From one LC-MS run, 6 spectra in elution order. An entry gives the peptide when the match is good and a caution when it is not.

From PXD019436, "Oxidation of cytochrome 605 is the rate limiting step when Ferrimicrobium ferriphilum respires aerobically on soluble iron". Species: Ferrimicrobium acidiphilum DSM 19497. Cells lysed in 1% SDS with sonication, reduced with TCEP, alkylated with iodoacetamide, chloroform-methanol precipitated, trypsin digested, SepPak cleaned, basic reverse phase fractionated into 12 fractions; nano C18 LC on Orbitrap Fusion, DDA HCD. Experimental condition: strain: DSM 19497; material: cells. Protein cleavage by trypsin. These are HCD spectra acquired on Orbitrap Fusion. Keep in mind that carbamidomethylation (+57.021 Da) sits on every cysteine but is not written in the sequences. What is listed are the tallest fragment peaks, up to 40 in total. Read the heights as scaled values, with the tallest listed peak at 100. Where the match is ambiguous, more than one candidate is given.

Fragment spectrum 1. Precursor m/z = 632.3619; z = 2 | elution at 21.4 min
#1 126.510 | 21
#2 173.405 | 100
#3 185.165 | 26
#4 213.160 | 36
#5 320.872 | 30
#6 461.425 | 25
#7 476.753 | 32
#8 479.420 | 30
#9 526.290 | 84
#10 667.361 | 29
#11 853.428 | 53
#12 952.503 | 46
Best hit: LVVVADHQVAGR - 90%
Fragment assignments:
#1 126.510 | 21 none
#2 173.405 | 100 none
#3 185.165 | 26 a2+
#4 213.160 | 36 b2+
#5 320.872 | 30 none
#6 461.425 | 25 none
#7 476.753 | 32 y9++
#8 479.420 | 30 none
#9 526.290 | 84 y10++
#10 667.361 | 29 y6+
#11 853.428 | 53 y8+
#12 952.503 | 46 y9+

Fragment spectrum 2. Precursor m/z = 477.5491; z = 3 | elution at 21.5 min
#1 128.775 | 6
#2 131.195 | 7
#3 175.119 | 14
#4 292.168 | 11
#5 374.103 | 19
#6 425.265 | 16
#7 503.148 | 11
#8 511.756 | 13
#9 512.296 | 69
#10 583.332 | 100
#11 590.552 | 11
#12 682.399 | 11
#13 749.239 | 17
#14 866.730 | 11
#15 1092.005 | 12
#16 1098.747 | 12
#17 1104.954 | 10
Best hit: EDM[Oxidation]ENNVASLHR - 90%
Fragment assignments:
#1 128.775 | 6 none
#2 131.195 | 7 none
#3 175.119 | 14 y1+
#4 292.168 | 11 y5++
#5 374.103 | 19 b3-H2O+
#6 425.265 | 16 y3+
#7 503.148 | 11 b4-H2O+
#8 511.756 | 13 y9-NH3++
#9 512.296 | 69 y4+
#10 583.332 | 100 y5+
#11 590.552 | 11 none
#12 682.399 | 11 y6+
#13 749.239 | 17 b6+
#14 866.730 | 11 none
#15 1092.005 | 12 none
#16 1098.747 | 12 none
#17 1104.954 | 10 none

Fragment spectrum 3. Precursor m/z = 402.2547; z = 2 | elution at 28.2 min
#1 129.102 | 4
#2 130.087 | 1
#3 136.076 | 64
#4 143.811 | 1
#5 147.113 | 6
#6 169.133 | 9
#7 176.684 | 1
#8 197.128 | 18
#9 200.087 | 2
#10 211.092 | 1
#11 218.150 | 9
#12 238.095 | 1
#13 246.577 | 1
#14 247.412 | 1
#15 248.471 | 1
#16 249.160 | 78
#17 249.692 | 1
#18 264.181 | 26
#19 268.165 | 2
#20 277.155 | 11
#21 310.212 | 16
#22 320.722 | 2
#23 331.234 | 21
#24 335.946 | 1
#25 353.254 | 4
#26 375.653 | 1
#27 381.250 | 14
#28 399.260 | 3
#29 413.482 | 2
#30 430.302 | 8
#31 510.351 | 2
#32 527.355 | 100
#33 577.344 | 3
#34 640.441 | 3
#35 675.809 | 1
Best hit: YLPVLAK - 99%
Fragment assignments:
#1 129.102 | 4 y1-H2O+
#2 130.087 | 1 y1-NH3+
#3 136.076 | 64 immonium Y
#4 143.811 | 1 none
#5 147.113 | 6 y1+
#6 169.133 | 9 int PV-CO
#7 176.684 | 1 none
#8 197.128 | 18 int PV
#9 200.087 | 2 none
#10 211.092 | 1 none
#11 218.150 | 9 y2+
#12 238.095 | 1 none
#13 246.577 | 1 none
#14 247.412 | 1 none
#15 248.471 | 1 none
#16 249.160 | 78 a2+
#17 249.692 | 1 none
#18 264.181 | 26 y5++
#19 268.165 | 2 none
#20 277.155 | 11 b2+
#21 310.212 | 16 int LPV
#22 320.722 | 2 y6++
#23 331.234 | 21 y3+
#24 335.946 | 1 none
#25 353.254 | 4 none
#26 375.653 | 1 none
#27 381.250 | 14 int PVLA
#28 399.260 | 3 none
#29 413.482 | 2 none
#30 430.302 | 8 y4+
#31 510.351 | 2 none
#32 527.355 | 100 y5+
#33 577.344 | 3 none
#34 640.441 | 3 y6+
#35 675.809 | 1 none

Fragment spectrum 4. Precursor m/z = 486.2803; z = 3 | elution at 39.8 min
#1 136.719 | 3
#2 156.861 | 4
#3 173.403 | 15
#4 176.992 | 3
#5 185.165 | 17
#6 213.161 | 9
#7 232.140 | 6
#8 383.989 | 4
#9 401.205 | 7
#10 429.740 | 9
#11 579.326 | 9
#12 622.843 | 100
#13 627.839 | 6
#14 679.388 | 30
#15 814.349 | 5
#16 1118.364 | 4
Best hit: VLSWIIDRLEGR - 90%
Fragment assignments:
#1 136.719 | 3 none
#2 156.861 | 4 none
#3 173.403 | 15 none
#4 176.992 | 3 none
#5 185.165 | 17 a2+
#6 213.161 | 9 b2+
#7 232.140 | 6 y2+
#8 383.989 | 4 none
#9 401.205 | 7 none
#10 429.740 | 9 y7++
#11 579.326 | 9 y9++
#12 622.843 | 100 y10++
#13 627.839 | 6 none
#14 679.388 | 30 y11++
#15 814.349 | 5 none
#16 1118.364 | 4 none

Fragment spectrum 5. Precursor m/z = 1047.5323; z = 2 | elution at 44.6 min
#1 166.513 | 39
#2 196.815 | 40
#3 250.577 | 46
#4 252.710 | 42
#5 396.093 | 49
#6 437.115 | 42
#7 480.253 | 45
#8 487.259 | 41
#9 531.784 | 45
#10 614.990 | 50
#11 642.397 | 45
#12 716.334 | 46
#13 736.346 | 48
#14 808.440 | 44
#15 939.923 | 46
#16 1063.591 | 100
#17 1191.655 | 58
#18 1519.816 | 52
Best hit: GASNTGSTNLQAALSAAVAAYR - 60%
Fragment assignments:
#1 166.513 | 39 none
#2 196.815 | 40 none
#3 250.577 | 46 none
#4 252.710 | 42 none
#5 396.093 | 49 none
#6 437.115 | 42 none
#7 480.253 | 45 y4+
#8 487.259 | 41 none
#9 531.784 | 45 none
#10 614.990 | 50 none
#11 642.397 | 45 none
#12 716.334 | 46 none
#13 736.346 | 48 none
#14 808.440 | 44 y8+
#15 939.923 | 46 none
#16 1063.591 | 100 y11+
#17 1191.655 | 58 y12+
#18 1519.816 | 52 y15+

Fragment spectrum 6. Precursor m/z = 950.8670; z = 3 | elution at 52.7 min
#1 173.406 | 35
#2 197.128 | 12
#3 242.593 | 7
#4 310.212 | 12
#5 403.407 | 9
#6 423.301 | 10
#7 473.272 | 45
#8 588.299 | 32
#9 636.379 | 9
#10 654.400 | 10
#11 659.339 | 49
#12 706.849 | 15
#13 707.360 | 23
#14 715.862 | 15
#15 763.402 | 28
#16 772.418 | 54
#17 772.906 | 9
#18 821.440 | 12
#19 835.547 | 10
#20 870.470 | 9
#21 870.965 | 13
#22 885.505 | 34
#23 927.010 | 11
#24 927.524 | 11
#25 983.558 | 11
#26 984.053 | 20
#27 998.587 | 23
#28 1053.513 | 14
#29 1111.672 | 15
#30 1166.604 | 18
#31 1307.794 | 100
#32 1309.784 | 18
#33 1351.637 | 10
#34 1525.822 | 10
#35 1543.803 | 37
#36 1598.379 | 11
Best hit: KEPGQDLVEGIYTLPVILLLADPTAGK - 90%
Fragment assignments:
#1 173.406 | 35 none
#2 197.128 | 12 int PV
#3 242.593 | 7 none
#4 310.212 | 12 int LPV
#5 403.407 | 9 none
#6 423.301 | 10 none
#7 473.272 | 45 y5+
#8 588.299 | 32 y6+
#9 636.379 | 9 none
#10 654.400 | 10 y13++
#11 659.339 | 49 y7+
#12 706.849 | 15 none
#13 707.360 | 23 none
#14 715.862 | 15 b13++
#15 763.402 | 28 b14-H2O++
#16 772.418 | 54 y8+
#17 772.906 | 9 none
#18 821.440 | 12 none
#19 835.547 | 10 none
#20 870.470 | 9 b16++
#21 870.965 | 13 b16++ isotope
#22 885.505 | 34 y9+
#23 927.010 | 11 b17++
#24 927.524 | 11 none
#25 983.558 | 11 b18++
#26 984.053 | 20 y19-NH3++
#27 998.587 | 23 y10+
#28 1053.513 | 14 b10+
#29 1111.672 | 15 y11+
#30 1166.604 | 18 b11+
#31 1307.794 | 100 y13+
#32 1309.784 | 18 none
#33 1351.637 | 10 none
#34 1525.822 | 10 none
#35 1543.803 | 37 b14+
#36 1598.379 | 11 none